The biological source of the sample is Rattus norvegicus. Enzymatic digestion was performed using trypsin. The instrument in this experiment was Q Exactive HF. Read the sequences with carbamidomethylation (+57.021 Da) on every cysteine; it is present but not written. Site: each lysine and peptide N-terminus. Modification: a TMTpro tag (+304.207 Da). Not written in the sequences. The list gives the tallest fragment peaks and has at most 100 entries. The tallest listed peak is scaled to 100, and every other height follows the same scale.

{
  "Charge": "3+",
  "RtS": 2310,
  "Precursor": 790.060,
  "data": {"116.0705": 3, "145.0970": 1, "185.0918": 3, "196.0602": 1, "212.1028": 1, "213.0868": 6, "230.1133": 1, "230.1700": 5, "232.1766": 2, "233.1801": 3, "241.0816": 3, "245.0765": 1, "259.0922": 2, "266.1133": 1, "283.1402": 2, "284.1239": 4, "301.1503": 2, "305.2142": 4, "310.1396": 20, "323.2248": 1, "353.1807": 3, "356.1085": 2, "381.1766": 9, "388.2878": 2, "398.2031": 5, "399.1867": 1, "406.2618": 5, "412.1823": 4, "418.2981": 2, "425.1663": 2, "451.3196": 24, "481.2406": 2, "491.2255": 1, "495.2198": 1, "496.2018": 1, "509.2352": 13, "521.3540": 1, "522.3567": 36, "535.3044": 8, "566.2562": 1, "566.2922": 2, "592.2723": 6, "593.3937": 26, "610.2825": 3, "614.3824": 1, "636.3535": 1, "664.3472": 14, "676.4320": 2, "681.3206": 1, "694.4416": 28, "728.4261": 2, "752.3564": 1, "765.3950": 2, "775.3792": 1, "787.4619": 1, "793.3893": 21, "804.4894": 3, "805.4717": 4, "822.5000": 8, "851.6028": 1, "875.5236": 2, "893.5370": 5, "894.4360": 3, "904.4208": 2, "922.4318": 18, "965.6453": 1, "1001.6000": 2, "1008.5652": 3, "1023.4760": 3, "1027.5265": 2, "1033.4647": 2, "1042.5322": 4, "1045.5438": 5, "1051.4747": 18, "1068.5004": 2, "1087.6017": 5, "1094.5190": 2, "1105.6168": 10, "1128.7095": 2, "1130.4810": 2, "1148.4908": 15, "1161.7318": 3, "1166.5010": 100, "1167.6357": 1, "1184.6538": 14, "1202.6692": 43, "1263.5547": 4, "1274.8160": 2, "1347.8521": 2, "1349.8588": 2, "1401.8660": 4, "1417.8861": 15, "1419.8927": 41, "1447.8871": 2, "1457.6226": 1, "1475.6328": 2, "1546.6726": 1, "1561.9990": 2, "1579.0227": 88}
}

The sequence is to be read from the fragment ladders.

Since the precursor at m/z 790.060 has charge 3+, its neutral mass is 2367.158 Da.

y series | from C-terminus | start H2O + H+ (19.018):
y1 451.3196: +432.3018 = K(+304.21)
y2 522.3567: +71.0371 = A
y3 593.3937: +71.0370 = A
y4 694.4416: +101.0479 = T
y5 822.5000: +128.0584 = Q
y6 893.5370: +71.0370 = A
y7 1008.5652: +115.0282 = D
y8 1105.6168: +97.0516 = P
y9 1202.6692: +97.0524 = P
Last y -> MH+ (whole peptide): 1165.50 = a gap, not read here

Start at 1.007 (a proton) and follow the b series from the N-terminus:
b1 406.2618: +405.2545 = T with the terminal +304.21
b2 535.3044: +129.0426 = E
b3 664.3472: +129.0428 = E
b4 793.3893: +129.0421 = E
b5 922.4318: +129.0425 = E
b6 1051.4747: +129.0429 = E
b7 1166.5010: +115.0263 = D
b8 1263.5547: +97.0537 = P
b10 1475.6328: +212.0781 = a gap consistent with D + P
b11 1546.6726: +71.0398 = A

Matched to TEEEEEDPPDAQTAAK, 2367.157 Da calc.

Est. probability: 0.99
Labelled peaks: 185.0918 [internal-DP-CO]; 212.1028 [internal-QT-H2O]; 213.0868 [internal-DP]; 230.1133 [internal-QT]; 241.0816 [internal-EE-H2O]; 245.0765 [internal-ED]; 259.0922 [internal-EE]; 283.1402 [internal-AQT-H2O]; 284.1239 [internal-PDA]; 301.1503 [internal-AQT]; 305.2142 [whole tag]; 310.1396 [internal-DPP]; 381.1766 [internal-PPDA]; 406.2618 [b1+]; 412.1823 [internal-PDAQ]; 425.1663 [internal-DPPD]; 451.3196 [y1+]; 509.2352 [internal-PPDAQ]; 522.3567 [y2+]; 535.3044 [b2+]; 593.3937 [y3+]; 610.2825 [internal-PPDAQT]; 636.3535 [a3+]; 664.3472 [b3+]; 676.4320 [y4-H2O+]; 694.4416 [y4+]; 765.3950 [a4+]; 775.3792 [b4-H2O+]; 793.3893 [b4+]; 804.4894 [y5-H2O+]; 805.4717 [y5-NH3+]; 822.5000 [y5+]; 875.5236 [y6-H2O+]; 893.5370 [y6+]; 894.4360 [a5+]; 904.4208 [b5-H2O+]; 922.4318 [b5+]; 1008.5652 [y7+]; 1023.4760 [a6+]; 1033.4647 [b6-H2O+]; 1051.4747 [b6+]; 1087.6017 [y8-H2O+]; 1105.6168 [y8+]; 1148.4908 [b7-H2O+]; 1166.5010 [b7+]; 1184.6538 [y9-H2O+]; 1202.6692 [y9+]; 1263.5547 [b8+]; 1457.6226 [b10-H2O+]; 1475.6328 [b10+]; 1546.6726 [b11+]